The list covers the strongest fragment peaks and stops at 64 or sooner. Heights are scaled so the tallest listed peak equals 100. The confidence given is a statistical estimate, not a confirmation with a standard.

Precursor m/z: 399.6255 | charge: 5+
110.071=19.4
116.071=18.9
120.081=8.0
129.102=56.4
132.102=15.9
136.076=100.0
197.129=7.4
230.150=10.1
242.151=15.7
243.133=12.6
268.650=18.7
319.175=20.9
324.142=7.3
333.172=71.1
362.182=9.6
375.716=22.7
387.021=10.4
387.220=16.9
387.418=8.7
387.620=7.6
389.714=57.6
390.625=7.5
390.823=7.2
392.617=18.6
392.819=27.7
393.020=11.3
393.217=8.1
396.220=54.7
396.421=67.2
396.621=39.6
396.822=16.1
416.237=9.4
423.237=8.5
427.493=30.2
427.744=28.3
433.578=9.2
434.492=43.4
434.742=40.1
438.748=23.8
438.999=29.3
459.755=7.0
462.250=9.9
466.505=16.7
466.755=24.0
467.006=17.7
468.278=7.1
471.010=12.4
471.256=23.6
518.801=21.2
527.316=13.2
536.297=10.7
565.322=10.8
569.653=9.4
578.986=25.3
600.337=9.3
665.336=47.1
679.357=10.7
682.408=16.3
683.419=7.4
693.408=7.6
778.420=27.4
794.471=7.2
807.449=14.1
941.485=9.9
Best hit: HRLEELYTKKLWHQL (99%)
Mods: none
Formula: C93H144N26O23
Theoretical neutral mass: 1993.0898 Da
Cleavages seen: 7 of 14
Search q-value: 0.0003
Source protein: 26S proteasome non-ATPase regulatory subunit 13 (PSMD13, Q9UNM6)
Species: Homo sapiens
Peak assignments: Y immonium at 136.076; b5 2+ at 333.172; p-NH3 5+ M+1 at 396.421; b6 2+ at 389.714; p-NH3 5+ at 396.220; b5 at 665.336; p-NH3 5+ M+2 at 396.621; b6 at 778.420; b13 3+ at 578.986; y8-NH3 2+ at 518.801; H immonium at 110.071; b4 2+ at 268.650; p-NH3 5+ M+3 at 396.822; y1 at 132.102; y2-H2O at 242.151; y6-NH3 at 807.449; y8 2+ at 527.316; y2-NH3 at 243.133; internal KLWH at 565.322; b4 at 536.297; y5-NH3 at 679.357; internal TK at 230.150; b7 at 941.485; y9-NH3 2+ at 600.337; b10 3+ at 433.578; y7-NH3 2+ at 468.278

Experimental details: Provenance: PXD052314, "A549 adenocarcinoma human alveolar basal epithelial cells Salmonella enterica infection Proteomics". Organisms in this study: Escherichia coli and Homo sapiens. Conditions of this sample: strain: A549; material: cells. No protease step here; the peptides were measured undigested. MS2 spectra: HCD, acquired on Orbitrap Exploris 480.